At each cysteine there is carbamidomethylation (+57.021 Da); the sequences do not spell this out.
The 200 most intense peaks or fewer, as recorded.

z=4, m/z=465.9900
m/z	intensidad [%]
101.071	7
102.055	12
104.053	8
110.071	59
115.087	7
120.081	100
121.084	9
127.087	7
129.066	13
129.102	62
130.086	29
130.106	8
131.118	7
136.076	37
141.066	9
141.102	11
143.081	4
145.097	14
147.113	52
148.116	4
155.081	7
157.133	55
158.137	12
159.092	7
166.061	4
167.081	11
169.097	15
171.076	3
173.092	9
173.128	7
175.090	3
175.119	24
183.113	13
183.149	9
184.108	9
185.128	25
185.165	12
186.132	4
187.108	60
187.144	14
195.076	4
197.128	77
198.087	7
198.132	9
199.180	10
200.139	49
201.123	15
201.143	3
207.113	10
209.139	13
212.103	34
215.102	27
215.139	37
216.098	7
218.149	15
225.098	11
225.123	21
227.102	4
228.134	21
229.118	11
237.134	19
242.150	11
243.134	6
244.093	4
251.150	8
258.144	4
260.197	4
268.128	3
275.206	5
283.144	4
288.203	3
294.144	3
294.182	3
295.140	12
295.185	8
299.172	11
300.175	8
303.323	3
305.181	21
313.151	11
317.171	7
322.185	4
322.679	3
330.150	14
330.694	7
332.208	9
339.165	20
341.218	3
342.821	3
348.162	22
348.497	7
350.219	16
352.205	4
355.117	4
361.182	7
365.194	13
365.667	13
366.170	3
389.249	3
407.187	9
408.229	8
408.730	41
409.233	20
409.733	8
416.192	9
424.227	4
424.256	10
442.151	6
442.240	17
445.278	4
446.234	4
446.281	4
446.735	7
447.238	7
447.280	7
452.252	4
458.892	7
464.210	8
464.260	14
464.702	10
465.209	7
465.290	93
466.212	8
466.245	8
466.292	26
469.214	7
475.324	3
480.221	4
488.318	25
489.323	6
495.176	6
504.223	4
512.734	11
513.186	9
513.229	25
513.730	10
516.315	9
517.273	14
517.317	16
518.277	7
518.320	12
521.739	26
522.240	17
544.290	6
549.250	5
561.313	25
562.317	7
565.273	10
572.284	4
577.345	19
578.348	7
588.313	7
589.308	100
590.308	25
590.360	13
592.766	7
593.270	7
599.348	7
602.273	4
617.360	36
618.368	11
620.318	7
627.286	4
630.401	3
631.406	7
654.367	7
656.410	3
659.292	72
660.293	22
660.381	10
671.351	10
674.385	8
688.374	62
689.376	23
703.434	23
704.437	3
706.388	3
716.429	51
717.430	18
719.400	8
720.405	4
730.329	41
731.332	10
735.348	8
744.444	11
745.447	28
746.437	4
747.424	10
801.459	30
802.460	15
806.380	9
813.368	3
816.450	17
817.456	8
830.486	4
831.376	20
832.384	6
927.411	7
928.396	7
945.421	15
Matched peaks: b5-H2O at 589.308, y6 at 659.292, b6-H2O at 688.374, y1-H2O at 129.102, imm. H at 110.071, y1 at 147.113, y2-H2O at 200.139, y7 at 730.329, a2 at 215.139, b7-H2O at 801.459, y1-NH3 at 130.086, y10²⁺ at 521.739, y10-NH3²⁺ at 513.229, b5-H2O 13C at 590.308, b6-H2O 13C at 689.376, y6 13C at 660.293, y10³⁺ at 348.162, b2-H2O at 225.123, y3 at 305.181, y8 at 831.376, b3-H2O at 339.165, y4 at 442.240, y10²⁺ 13C at 522.240, int(IHV) at 350.219, y2 at 218.149, b7-H2O 13C at 802.460, y9 at 945.421, y2-NH3 at 201.123, int(NIHV) at 464.260, y6²⁺ at 330.150, int(NIH) at 365.194, y7²⁺ at 365.667, a1 at 102.055, int(PNT-H2O) at 295.140, int(PNT) at 313.151, y10-H2O²⁺ at 512.734, int(VLPN) at 424.256, y7 13C at 731.332, y10-NH3²⁺ 13C at 513.730, y8²⁺ at 416.192, y8-H2O²⁺ at 407.187, y1-H2O 13C at 130.106, y9-H2O²⁺ at 464.210, y9-NH3 at 928.396, y9-H2O at 927.411, y10³⁺ 13C at 348.497, b2 at 243.134, int(GCHS) at 442.151, y8 13C at 832.384, b16³⁺ at 572.284, y5 at 602.273, y1 13C at 148.116, y4-H2O at 424.227, int(GCH) at 355.117, b4-H2O at 452.252, int(LNI) at 341.218, y8-H2O at 813.368, y2-H2O 13C at 201.143, y7²⁺ 13C at 366.170, b6 at 706.388
Peptide matches:
* ELNIHVLPNTAGCHSAK [0.99]
PTMs: only the fixed ones
Chemical formula: C79H129N25O25S
Calculated mass: 1859.9312 Da
Bond coverage: 12 of 16

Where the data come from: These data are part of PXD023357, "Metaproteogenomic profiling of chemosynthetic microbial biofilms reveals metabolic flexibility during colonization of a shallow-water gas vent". Sample details: organism: microbial mat metagenome (Epsilon- and Gammaproteobacteria); material: filamentous microbial biofilm; setting: shallow-water marine gas vent, about 3 m depth; extract: total protein, Laemmli buffer and urea, in-gel trypsin digest; method: label-free nanoLC-MS/MS, C18, Q Exactive HF, data-dependent acquisition. The peptides come from proteins digested with trypsin.